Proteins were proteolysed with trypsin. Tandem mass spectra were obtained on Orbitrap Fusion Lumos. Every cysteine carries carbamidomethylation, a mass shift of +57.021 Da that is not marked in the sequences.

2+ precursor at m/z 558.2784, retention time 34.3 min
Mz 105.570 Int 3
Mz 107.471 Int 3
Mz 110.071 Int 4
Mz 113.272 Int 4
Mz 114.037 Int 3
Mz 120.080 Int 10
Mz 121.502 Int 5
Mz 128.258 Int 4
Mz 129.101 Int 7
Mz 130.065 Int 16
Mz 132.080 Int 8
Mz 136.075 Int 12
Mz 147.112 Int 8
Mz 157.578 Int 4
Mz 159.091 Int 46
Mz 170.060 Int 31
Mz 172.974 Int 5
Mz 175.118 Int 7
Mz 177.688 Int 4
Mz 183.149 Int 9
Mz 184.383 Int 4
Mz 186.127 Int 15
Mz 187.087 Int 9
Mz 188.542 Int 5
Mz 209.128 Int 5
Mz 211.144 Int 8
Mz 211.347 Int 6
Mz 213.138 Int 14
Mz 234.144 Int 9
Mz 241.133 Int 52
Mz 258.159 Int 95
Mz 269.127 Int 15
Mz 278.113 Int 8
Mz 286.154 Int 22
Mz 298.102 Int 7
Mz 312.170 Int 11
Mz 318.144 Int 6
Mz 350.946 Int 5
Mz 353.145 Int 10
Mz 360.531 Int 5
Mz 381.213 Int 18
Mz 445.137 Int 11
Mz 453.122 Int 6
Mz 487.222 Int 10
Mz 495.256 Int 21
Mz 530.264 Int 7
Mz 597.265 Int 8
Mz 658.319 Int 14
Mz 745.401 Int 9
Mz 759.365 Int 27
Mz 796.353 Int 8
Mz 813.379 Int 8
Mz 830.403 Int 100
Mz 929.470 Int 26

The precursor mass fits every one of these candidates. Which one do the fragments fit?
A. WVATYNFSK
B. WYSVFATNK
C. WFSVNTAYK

A - WVATYNFSK. Matching b and y ions: 9 for A, 2 for B and 3 for C.

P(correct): 99%
Marked peaks: [(120.080, "Imm-F"), (129.101, "y1-H2O"), (136.075, "Imm-Y"), (147.112, "y1"), (159.091, "Imm-W"), (234.144, "y2"), (258.159, "a2"), (278.113, "internal YN"), (286.154, "b2"), (381.213, "y3"), (495.256, "y4"), (658.319, "y5"), (759.365, "y6"), (813.379, "y7-NH3"), (830.403, "y7"), (929.470, "y8")]